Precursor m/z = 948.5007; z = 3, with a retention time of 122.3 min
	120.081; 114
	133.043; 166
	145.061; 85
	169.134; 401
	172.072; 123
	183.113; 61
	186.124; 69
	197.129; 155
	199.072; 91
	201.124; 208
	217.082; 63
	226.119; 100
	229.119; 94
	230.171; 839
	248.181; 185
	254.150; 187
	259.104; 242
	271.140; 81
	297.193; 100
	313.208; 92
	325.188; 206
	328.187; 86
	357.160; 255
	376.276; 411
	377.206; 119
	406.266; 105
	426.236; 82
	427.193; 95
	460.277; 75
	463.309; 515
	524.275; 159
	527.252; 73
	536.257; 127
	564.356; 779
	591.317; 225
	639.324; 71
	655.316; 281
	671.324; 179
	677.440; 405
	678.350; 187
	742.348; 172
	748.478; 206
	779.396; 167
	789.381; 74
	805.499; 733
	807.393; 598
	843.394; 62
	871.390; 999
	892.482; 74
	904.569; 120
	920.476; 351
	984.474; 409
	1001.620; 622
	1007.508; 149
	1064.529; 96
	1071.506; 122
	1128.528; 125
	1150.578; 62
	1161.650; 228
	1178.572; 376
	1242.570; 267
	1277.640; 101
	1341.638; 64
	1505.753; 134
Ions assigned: 376.276: y1 | 463.309: y2 | 564.356: y3 | 677.440: y4 | 748.478: y5 | 805.499: y6 | 904.569: y7 | 1001.620: y8 | 1161.650: y9 | 377.206: b1 | 524.275: b2 | 655.316: b3 | 742.348: b4 | 871.390: b5 | 984.474: b6 | 1071.506: b7 | 1128.528: b8 | 1242.570: b9 | 1341.638: b10 | 460.277: b2-CH4SO | 591.317: b3-CH4SO | 678.350: b4-CH4SO | 807.393: b5-CH4SO | 920.476: b6-CH4SO | 1007.508: b7-CH4SO | 1064.529: b8-CH4SO | 1178.572: b9-CH4SO | 1277.640: b10-CH4SO | 1505.753: b12-CH4SO | 843.394: a5 | 145.061: internal SG | 169.134: internal PV-CO | 172.072: internal GN | 183.113: internal LS-H2O | 197.129: internal PV | 199.072: internal SE-H2O | 201.124: internal LS | 217.082: internal SE | 229.119: internal ID | 254.150: internal PVG | 259.104: internal SGN | 271.140: internal GNV | 325.188: internal PVGA | 328.187: internal VID | 357.160: internal C(+57.02)PV | 120.081: immonium F | 133.043: immonium C(cam) | 230.171: whole tag
Sequences that fit:
  (+229.16)-M(+15.99)FMSELSGNVIDIC(+57.02)PVGALTSK(+229.16) (prob. 0.99)
Modifications: a TMT 6/10/11-plex tag on the N-terminus, oxidation on M1, carbamidomethylation on C14 and a TMT 6/10/11-plex tag on K22 | Mass error: +4.2 ppm | Organism: Mus musculus | Measured neutral mass: 2842.480 Da

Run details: Biological source: Mus musculus. Recorded for this sample: material: spinal cord, Triton X-100 insoluble fraction; extract: 0.5% Triton X-100 insoluble fraction. Protein digestion was performed with trypsin. Source instrument: Orbitrap Fusion Lumos.